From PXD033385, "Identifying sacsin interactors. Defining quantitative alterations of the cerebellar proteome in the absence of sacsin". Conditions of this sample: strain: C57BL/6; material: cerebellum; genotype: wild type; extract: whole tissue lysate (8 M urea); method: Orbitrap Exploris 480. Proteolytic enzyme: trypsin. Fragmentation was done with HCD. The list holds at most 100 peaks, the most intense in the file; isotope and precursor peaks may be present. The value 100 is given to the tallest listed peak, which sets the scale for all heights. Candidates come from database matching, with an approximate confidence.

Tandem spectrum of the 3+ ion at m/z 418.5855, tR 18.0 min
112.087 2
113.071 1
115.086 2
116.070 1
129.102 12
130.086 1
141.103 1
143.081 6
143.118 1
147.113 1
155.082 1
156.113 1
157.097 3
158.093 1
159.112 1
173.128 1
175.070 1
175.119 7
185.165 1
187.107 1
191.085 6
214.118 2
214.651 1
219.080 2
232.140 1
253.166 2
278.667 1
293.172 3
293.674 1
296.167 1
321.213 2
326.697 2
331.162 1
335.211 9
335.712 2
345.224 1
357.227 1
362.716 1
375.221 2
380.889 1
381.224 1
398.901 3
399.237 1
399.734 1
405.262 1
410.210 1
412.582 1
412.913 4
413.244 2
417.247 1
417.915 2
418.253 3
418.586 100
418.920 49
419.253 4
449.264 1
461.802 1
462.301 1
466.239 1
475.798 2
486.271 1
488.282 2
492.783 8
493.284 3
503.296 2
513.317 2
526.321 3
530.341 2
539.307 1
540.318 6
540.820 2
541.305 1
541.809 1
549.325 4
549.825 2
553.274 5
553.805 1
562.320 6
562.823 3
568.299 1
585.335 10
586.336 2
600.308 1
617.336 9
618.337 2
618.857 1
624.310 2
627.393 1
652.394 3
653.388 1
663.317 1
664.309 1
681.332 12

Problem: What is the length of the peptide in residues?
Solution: It contains 11 residues.

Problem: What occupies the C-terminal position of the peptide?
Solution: Arginine, i.e. R.

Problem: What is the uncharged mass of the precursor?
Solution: Mass (neutral) 1252.735 Da, computed as (m/z − 1.00728) × 3.

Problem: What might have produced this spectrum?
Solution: IRSVGRPALER (confidence 99%)

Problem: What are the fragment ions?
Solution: y1 175.119, y4 488.282, y5 585.335, y5^2+ 293.172, y8^2+ 449.264, y9^2+ 492.783, y10^3+ 380.889, b3 357.227, b5 513.317, b6^2+ 335.211, b9^2+ 475.798, b10^2+ 540.318, y1-NH3 158.093, y3-H2O 399.237, y10-NH3^2+ 562.320, b2-NH3 253.166, b6-NH3 652.394, b6-NH3^2+ 326.697, b7-NH3^2+ 375.221, precursor-H2O^3+ 412.582, precursor-NH3^3+ 412.913, precursor^3+ 418.586, immonium R-NH3 112.087, y5^2+ 13C 293.674, b6^2+ 13C 335.712, y10^3+ 13C 381.224, precursor-NH3^3+ 13C 413.244, precursor^3+ 13C 418.920, precursor^3+ 13C2 419.253, y9^2+ 13C 493.284, b10^2+ 13C 540.820, y10-NH3^2+ 13C 562.823, y5 13C 586.336
Probable second peptide in the scan: GVGASGSFR (2+, m/z 419.21): b2 157.097, b3 214.118, y4 466.239, y5 553.274, y6 624.310, y7 681.332